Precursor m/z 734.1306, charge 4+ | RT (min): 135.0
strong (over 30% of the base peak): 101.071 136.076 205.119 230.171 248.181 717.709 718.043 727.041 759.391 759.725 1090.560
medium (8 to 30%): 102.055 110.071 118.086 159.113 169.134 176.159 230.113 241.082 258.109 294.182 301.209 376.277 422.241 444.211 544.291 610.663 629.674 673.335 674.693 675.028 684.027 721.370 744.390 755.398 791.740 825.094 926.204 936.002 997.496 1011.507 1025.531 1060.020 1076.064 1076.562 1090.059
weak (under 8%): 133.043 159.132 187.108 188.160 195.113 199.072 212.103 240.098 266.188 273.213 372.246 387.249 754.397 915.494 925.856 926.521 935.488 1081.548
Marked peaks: 118.086 -> y1 +V, 205.119 -> y2 +S, 755.398 -> y7, 754.397 -> y19^3+, 301.209 -> b1 +(tmt)-A, 372.246 -> b2 +A, 544.291 -> b4 +GD, 673.335 -> b5 +E, 915.494 -> b14^2+, 610.663 -> b14^3+, 629.674 -> b15^3+ +G, 1025.531 -> b16^2+ +Y, 684.027 -> b16^3+, 1090.059 -> b17^2+ +E, 727.041 -> b17^3+, 759.391 -> b18^3+ +P, 791.740 -> b19^3+ +P, 187.108 -> y2-H2O, 444.211 -> y4-H2O, 935.488 -> b15-NH3^2+, 1081.548 -> b17-NH3^2+, 273.213 -> a1, 212.103 -> TGA-H2O internal, 230.113 -> TGA internal, 294.182 -> PPV internal, 422.241 -> PPVQ internal, 101.071 -> imm Q, 102.055 -> imm E, 136.076 -> imm Y, 230.171 -> whole tag, 759.725 -> b18^3+ 13C, 1090.560 -> b17^2+ 13C
Best match: (tmt)-AAGDETGAK(tmt)VERADGYEPPVQESV, probability 99%
Modifications: a TMT 6/10/11-plex tag on the N-terminus and a TMT 6/10/11-plex tag on K9
Intensity explained: 62%
Bonds covered: 12 of 23
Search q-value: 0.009

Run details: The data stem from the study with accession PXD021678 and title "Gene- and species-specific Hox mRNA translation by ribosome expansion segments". Derived from Mus musculus. The sample: strain: C3H/10T1/2; material: cell lysate; extract: 4xS1m aptamer RNA pulldown, RNase A eluate. Protein digestion was performed with trypsin. Fragment spectra were generated by HCD and measured on LTQ Orbitrap Elite.